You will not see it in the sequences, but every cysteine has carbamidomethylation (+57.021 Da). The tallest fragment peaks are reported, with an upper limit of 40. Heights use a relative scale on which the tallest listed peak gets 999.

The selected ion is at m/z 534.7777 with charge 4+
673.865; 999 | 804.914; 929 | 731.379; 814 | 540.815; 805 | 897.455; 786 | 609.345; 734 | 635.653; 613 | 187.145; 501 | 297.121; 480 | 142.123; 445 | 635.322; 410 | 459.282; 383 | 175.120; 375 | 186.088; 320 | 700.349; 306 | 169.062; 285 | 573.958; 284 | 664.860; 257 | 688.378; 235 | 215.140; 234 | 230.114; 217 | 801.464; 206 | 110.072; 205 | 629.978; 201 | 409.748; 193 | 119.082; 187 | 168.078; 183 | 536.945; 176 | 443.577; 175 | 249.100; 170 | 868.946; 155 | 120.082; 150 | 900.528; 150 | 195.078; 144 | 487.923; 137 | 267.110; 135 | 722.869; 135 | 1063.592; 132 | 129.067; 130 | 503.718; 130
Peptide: ITQGQFDEHYVLSSRVRT
Probability correct: 99%
Chemical formula: C93H146N28O30
Theoretical neutral mass: 2135.0760 Da
Share of listed intensity explained: 68%
Bond coverage: 10 of 17
From protein: Creatine kinase S-type, mitochondrial (CKMT2, P17540)
Protein positions: 150-167
Precursor neutral mass: 2135.082 Da
Annotated peaks: 673.87 y11²⁺, 804.91 y13²⁺, 731.38 y12²⁺, 540.82 y9²⁺, 897.46 y15²⁺, 609.35 y10²⁺, 187.15 a2, 459.28 y8²⁺, 186.09 internal QG, 664.86 y11-H2O²⁺, 688.38 y6-NH3, 215.14 b2, 230.11 internal TQ, 801.46 y7-NH3, 110.07 immonium H, 409.75 y7²⁺, 536.95 y13³⁺, 249.10 internal EH-H2O, 868.95 y14²⁺, 120.08 immonium F, 900.53 y8-NH3, 487.92 y12³⁺, 267.11 internal EH, 722.87 y12-NH3²⁺, 1063.59 y9-NH3

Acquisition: Sample: Homo sapiens. The fragmentation method was HCD.